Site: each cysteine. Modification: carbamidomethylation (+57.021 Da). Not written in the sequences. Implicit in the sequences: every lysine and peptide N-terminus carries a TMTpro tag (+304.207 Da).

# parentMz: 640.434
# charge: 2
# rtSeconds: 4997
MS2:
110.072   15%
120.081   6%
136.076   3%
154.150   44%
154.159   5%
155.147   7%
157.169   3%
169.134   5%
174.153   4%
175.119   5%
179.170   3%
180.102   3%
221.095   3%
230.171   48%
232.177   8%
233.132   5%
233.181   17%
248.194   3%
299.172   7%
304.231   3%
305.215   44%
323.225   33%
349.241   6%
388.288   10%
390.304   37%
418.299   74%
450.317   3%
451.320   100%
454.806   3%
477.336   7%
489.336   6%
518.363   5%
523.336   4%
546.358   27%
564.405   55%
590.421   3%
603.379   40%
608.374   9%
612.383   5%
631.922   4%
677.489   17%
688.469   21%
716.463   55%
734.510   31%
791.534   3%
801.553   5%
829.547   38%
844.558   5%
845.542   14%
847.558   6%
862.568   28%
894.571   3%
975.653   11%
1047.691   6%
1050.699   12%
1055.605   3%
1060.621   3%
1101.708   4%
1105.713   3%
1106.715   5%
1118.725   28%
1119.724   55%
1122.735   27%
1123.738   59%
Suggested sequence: LAGGLLK
Assignment confidence: 75%
Observed mass: 1278.853 Da
Annotated peaks: 299.172 (internal AGGL), 305.215 (intact tag), 390.304 (a1), 418.299 (b1), 451.320 (y1), 489.336 (b2), 518.363 (a3), 546.358 (b3), 564.405 (y2), 603.379 (b4), 631.922 (precursor-NH3++), 677.489 (y3), 688.469 (a5), 716.463 (b5), 734.510 (y4), 791.534 (y5), 801.553 (a6), 829.547 (b6), 845.542 (y6-NH3), 862.568 (y6)

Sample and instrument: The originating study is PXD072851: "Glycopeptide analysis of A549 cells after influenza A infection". The sample: organism: Homo sapiens; influenza A virus; strain: A549; material: cells; fraction: F14. The protease here was trypsin. Fragmentation method: HCD.